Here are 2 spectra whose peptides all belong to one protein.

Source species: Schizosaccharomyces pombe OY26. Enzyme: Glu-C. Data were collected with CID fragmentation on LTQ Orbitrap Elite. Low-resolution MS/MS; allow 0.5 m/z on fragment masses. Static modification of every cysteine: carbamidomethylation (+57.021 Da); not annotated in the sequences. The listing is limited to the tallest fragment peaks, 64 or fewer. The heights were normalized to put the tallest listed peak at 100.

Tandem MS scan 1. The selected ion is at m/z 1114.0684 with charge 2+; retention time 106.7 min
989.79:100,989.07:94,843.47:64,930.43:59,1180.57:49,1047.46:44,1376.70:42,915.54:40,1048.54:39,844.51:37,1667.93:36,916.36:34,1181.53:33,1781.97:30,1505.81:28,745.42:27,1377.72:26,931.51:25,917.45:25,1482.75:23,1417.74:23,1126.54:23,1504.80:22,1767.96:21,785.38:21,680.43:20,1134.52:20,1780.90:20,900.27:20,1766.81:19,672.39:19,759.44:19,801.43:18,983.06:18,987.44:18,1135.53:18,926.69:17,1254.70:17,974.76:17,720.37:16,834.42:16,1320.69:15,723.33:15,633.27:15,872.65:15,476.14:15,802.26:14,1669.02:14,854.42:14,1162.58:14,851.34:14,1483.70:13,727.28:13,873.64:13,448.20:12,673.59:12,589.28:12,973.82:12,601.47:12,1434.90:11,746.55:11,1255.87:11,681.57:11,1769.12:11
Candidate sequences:
1. SYPIGKVGQYSPVGAYLAIDE 99%
Peaks accounted for: 723.33 = y6, 745.42 = b7, 746.55 = b7 13C, 785.38 = b8-NH3, 834.42 = y8-NH3 or b16²⁺, 851.34 = y8, 926.69 = b18²⁺, 930.43 = b9, 931.51 = b9 13C, 983.06 = b19²⁺, 989.07 = y19²⁺, 1047.46 = y10, 1134.52 = y11, 1135.53 = y11 13C, 1162.58 = b11-H2O, 1180.57 = b11, 1181.53 = b11 13C, 1376.70 = b13, 1377.72 = b13 13C, 1482.75 = y14, 1483.70 = y14 13C, 1504.80 = b15, 1667.93 = b16, 1669.02 = b16 13C, 1766.81 = y17, 1767.96 = y17 13C, 1780.90 = b17

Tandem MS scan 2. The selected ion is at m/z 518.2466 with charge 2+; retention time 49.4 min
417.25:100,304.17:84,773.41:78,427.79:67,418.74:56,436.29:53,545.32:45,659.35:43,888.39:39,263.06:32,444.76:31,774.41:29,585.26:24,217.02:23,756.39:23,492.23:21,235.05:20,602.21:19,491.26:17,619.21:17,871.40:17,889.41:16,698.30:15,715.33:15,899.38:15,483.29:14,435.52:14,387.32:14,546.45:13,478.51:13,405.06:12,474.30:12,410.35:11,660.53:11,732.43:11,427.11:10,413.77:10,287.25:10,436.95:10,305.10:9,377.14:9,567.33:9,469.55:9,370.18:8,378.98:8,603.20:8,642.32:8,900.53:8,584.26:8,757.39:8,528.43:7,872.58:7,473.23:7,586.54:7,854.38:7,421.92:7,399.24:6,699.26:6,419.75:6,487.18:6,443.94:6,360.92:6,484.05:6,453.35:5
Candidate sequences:
1. FDNNQLRE 99%
Peaks accounted for: 235.05 = a2, 263.06 = b2, 304.17 = y2, 377.14 = b3, 387.32 = y6²⁺, 399.24 = y3-H2O, 417.25 = y3, 444.76 = y7²⁺ or b7²⁺, 473.23 = b4-H2O, 491.26 = b4, 528.43 = y4-NH3, 545.32 = y4, 546.45 = y4 13C, 602.21 = b5-NH3, 603.20 = b5-NH3 13C, 619.21 = b5, 642.32 = y5-NH3, 659.35 = y5, 660.53 = y5 13C, 715.33 = b6-NH3, 732.43 = b6, 756.39 = y6-NH3, 757.39 = y6-NH3 13C, 773.41 = y6, 774.41 = y6 13C, 871.40 = b7-NH3 or y7-NH3, 888.39 = y7, 889.41 = y7 13C

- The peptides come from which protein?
  Pyruvate carboxylase (pyr1, Q9UUE1).

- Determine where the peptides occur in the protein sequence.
  SYPIGKVGQYSPVGAYLAIDE (79-99), FDNNQLRE (832-839).

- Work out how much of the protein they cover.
  Of the 1185 residues in the protein, the peptides cover 29, or 2%.